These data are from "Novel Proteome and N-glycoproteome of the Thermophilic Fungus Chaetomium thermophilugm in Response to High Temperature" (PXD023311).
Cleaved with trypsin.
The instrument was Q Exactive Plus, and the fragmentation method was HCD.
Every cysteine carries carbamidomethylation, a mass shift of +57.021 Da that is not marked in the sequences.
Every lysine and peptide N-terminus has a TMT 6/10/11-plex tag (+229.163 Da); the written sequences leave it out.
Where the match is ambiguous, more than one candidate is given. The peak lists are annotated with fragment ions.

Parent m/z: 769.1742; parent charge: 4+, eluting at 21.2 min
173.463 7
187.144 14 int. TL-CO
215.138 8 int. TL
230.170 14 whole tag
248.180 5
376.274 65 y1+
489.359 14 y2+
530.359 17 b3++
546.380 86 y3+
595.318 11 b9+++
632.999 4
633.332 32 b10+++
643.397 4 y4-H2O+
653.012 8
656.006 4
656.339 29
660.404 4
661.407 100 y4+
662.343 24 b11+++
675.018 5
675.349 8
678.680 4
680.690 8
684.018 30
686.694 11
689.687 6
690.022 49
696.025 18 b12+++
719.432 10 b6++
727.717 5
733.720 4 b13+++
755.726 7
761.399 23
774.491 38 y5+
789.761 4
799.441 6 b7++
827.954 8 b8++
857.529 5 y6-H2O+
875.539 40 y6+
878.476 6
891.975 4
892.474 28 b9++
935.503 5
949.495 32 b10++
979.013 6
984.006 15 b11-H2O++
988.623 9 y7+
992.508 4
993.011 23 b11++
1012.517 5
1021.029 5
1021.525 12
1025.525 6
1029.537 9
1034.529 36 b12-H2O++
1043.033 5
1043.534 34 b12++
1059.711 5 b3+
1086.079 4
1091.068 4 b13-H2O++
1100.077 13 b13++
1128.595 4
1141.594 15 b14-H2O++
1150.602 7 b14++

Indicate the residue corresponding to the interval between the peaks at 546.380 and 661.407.
Observed 115.027, residue mass 115.027, matched to aspartate (D).

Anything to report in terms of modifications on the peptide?
No, none.

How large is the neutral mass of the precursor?
Computed: 3072.668 Da. Method: (m/z − 1.00728) × 4.

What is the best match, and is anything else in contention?
KKDCFACGENSTLTLDGIK [0.99]

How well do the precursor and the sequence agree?
The m/z should be 769.1763 in theory, so the error is -2.7 ppm.

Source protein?
Adenylyltransferase and sulfurtransferase uba4 (uba4, G0SC54, Chaetomium thermophilum), residues 277 to 295.

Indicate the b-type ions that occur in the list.
b3, b6, b7, b8, b9, b10, b11, b12, b13 and b14.

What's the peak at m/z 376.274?
Assignment for m/z 376.274: y1+, i.e. the last residue (K), charge 1+.